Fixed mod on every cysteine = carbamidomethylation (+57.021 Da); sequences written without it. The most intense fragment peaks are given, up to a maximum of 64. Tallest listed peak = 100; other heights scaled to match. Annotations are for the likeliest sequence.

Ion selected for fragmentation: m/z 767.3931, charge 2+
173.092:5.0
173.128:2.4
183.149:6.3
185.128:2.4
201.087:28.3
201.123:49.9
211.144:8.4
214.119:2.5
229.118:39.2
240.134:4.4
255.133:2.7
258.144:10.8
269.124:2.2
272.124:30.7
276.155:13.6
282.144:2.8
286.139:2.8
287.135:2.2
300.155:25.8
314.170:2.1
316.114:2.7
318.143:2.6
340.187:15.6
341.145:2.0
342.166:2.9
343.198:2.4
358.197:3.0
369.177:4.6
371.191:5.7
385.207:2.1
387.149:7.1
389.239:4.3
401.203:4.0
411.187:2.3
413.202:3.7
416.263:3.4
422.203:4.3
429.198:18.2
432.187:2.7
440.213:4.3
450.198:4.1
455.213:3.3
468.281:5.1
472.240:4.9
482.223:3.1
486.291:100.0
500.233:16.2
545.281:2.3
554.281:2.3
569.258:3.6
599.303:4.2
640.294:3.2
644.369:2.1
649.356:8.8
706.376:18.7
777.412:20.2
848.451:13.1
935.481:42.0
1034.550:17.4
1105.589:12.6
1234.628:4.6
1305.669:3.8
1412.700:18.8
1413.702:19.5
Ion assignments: 486.291 (y4), 201.123 (a2), 935.481 (y9), 229.118 (b2), 272.124 (int. AEA), 201.087 (int. AE), 300.155 (b3), 777.412 (y7), 706.376 (y6), 429.198 (b4), 1034.550 (y10), 500.233 (b5), 340.187 (int. PLE), 276.155 (y2), 848.451 (y8), 1105.589 (y11), 258.144 (y2-H2O), 649.356 (y5), 211.144 (int. PL), 183.149 (int. PL-CO), 371.191 (int. AEAV), 468.281 (y4-H2O), 173.092 (int. AE-CO), 472.240 (a5), 1234.628 (y12), 389.239 (y3), 599.303 (b6), 401.203 (a4), 1305.669 (y13), 482.223 (b5-H2O), 282.144 (b3-H2O), 318.143 (int. GYP), 185.128 (int. IA), 411.187 (b4-H2O), 287.135 (int. SAAG), 314.170 (int. IAE), 385.207 (int. IAEA)
Plausible peptides:
* DIAEAVSAAGYPLEK	0.99
Modified residues: none | Elemental formula: C68H108N16O24 | Calculated mass: 1532.7722 Da | Precursor error: -0.4 ppm | Source protein: Large ribosomal subunit protein bL9 (rplI, Q9HUN2) | Position in protein: 97-111 | Protein's organism: Pseudomonas aeruginosa | Order not fixed by the main ion series: D1-I2, E14-K15

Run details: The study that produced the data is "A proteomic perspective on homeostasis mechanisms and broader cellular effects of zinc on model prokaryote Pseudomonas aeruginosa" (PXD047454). Organism of origin: Pseudomonas aeruginosa PAO1. Recorded for this sample: material: cells; medium: M9 minimal medium; time: 16 h (mid-log phase). Proteins were cut into peptides with trypsin. Instrument | Q Exactive.